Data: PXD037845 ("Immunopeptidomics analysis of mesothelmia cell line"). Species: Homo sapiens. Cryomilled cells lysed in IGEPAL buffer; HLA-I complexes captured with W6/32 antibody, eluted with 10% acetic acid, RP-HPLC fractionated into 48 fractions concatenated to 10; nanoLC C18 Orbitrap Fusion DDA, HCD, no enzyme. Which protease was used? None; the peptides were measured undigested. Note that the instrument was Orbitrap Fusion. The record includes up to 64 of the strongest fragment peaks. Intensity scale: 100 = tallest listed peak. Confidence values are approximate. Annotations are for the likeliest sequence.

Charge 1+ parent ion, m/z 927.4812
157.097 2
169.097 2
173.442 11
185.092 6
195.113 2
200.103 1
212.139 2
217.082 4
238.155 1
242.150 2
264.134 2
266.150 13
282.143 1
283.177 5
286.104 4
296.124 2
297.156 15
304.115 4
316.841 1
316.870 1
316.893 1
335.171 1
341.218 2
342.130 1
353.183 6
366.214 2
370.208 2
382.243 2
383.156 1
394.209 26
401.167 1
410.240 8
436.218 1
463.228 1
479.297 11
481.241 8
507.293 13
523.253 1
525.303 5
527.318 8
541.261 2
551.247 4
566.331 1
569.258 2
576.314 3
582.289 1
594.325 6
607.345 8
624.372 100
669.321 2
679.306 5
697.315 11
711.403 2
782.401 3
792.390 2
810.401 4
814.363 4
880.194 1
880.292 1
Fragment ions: 527.318 (y5+); 624.372 (y6+ +P); 711.403 (y7+ +S); 217.082 (b2+ +SE); 304.115 (b3+ +S); 401.167 (b4+ +P); 569.258 (b6+ +PA); 697.315 (b7+ +Q); 810.401 (b8+ +L); 341.218 (y3-H2O+); 607.345 (y6-NH3+); 383.156 (b4-H2O+); 551.247 (b6-H2O+); 679.306 (b7-H2O+); 792.390 (b8-H2O+); 541.261 (a6+); 669.321 (a7+); 782.401 (a8+); 157.097 (internal-SP-CO); 169.097 (internal-PA); 185.092 (internal-SP); 195.113 (internal-PP); 200.103 (internal-AQ); 242.150 (internal-QL); 264.134 (internal-SPP-H2O); 266.150 (internal-PPA); 282.143 (internal-SPP); 297.156 (internal-PAQ); 353.183 (internal-SPPA); 394.209 (internal-PPAQ); 410.240 (internal-PAQL); 507.293 (internal-PPAQL)
Matches:
#1 SESPPAQLV | 0.99
PTMs: none
Chemical formula: C40H66N10O15
Bonds covered: 6 of 8
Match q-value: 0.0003
Taxon: Homo sapiens
Neutral mass: 926.474 Da
Order not fixed by the main ion series: S1-E2, P5-A6